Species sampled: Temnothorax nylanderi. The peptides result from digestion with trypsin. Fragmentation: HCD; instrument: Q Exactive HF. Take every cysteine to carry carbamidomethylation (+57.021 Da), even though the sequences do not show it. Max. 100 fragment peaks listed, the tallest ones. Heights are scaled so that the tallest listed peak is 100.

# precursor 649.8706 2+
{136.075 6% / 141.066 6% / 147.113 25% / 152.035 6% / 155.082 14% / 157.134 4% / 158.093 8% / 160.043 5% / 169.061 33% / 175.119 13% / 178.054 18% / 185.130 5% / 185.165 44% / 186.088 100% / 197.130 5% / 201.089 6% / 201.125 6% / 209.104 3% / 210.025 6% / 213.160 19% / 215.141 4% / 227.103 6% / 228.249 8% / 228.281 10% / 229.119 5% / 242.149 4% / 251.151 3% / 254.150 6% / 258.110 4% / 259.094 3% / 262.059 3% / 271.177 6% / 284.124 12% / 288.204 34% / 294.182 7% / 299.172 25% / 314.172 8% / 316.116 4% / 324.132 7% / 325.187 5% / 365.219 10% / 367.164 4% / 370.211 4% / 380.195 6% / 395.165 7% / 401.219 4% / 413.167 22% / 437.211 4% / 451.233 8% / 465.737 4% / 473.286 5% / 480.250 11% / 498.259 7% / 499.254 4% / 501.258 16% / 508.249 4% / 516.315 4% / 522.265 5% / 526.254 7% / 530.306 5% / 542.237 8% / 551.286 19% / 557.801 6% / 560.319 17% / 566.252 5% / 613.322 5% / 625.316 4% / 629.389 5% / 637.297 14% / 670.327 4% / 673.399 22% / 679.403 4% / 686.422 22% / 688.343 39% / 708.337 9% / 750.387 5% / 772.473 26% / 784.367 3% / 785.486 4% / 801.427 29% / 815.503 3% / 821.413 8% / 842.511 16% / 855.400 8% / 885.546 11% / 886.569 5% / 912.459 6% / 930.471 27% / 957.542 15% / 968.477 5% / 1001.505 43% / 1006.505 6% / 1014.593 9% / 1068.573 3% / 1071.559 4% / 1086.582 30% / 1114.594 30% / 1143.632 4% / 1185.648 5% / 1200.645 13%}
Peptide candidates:
- IVEN(deam)GVGIIDIR, probability 99%
Error: +1.9 ppm
Stretches of unproven order: G7-I8, I9-D10
Interpreted peaks:
y1-NH3 158.09
y1 175.12
a2 185.17
b2 213.16
y2-NH3 271.18
y2 288.20
y4 516.32
b6 613.32
y6 686.42
y7 785.49
y8 842.51
y9 957.54
y10-H2O 1068.57
y10 1086.58
y11 1185.65